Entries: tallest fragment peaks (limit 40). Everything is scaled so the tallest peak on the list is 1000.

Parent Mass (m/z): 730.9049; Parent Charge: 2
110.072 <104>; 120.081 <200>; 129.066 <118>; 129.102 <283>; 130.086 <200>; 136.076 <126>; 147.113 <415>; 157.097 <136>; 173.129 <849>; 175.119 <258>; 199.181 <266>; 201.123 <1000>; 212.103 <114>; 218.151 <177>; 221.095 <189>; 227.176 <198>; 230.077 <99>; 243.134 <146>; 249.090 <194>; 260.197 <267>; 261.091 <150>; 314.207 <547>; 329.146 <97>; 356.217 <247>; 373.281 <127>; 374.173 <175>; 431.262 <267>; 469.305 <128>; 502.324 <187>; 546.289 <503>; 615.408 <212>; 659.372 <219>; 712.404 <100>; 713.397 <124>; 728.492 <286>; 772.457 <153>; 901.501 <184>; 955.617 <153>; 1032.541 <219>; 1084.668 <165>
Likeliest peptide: M(+15.99)TQENILLEIIK 99%
Mods: oxidation on M1 | Formula: C64H113N15O21S | Calculated mass: 1459.7956 Da | Precursor error: -0.3 ppm | Matched intensity: 32% | Backbone bonds with an ion: 9 of 11
Identified fragments: 129.102: y1-H2O, 130.086: y1-NH3, 147.113: y1, 221.095: a2, 249.090: b2, 260.197: y2, 356.217: internal-LLE, 373.281: y3, 469.305: y8-H2O²⁺, 502.324: y4, 615.408: y5, 728.492: y6, 955.617: y8, 1084.668: y9

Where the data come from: The study covers Spodoptera frugiperda and Trichoplusia ni. The sample: strain: Sf21; material: cells; extract: tryptic peptides, high pH reversed-phase prefractionated; method: MaxQuant Andromeda peak list, HCD FTMS. Digest: trypsin. Fragments with a clear isotope pattern were recalculated as singly charged ions.